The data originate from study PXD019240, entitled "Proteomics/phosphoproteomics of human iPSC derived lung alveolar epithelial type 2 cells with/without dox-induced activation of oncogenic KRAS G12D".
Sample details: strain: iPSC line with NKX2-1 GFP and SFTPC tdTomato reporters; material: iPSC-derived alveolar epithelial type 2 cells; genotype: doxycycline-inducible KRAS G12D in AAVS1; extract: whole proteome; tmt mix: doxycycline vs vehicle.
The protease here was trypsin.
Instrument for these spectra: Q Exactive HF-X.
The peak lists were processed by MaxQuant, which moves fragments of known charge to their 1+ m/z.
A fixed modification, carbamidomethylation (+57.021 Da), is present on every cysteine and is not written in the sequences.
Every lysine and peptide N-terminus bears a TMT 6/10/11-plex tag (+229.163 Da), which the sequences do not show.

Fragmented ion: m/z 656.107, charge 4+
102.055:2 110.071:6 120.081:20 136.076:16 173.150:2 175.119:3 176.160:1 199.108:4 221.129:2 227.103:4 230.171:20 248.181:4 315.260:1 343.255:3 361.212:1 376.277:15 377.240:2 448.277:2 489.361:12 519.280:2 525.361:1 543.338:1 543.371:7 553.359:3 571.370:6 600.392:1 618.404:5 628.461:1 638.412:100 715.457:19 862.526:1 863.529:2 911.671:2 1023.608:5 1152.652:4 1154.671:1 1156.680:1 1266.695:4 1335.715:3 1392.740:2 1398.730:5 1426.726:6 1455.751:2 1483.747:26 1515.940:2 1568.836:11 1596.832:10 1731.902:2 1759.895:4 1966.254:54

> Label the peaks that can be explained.
1483.747 b9 | 230.171 cleaved tag | 120.081 Imm-F | 715.457 y4 | 136.076 Imm-Y | 376.277 y1 | 489.361 y2 | 1568.836 a10 | 1596.832 b10 | 1426.726 b8 | 618.404 y3 | 1023.608 b5 | 1398.730 a8 | 1152.652 b6 | 1759.895 b11 | 1266.695 b7 | 1455.751 a9 | 519.280 b3 | 1731.902 a11 | 102.055 Imm-E | 361.212 b1 | 600.392 y3-H2O | 862.526 y5

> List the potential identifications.
MSAFKENCGIYFPEIK
Probability correct: 0.99

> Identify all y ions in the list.
y1, y2, y3, y4 and y5.

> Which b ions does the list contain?
b1, b3, b5, b6, b7, b8, b9, b10 and b11.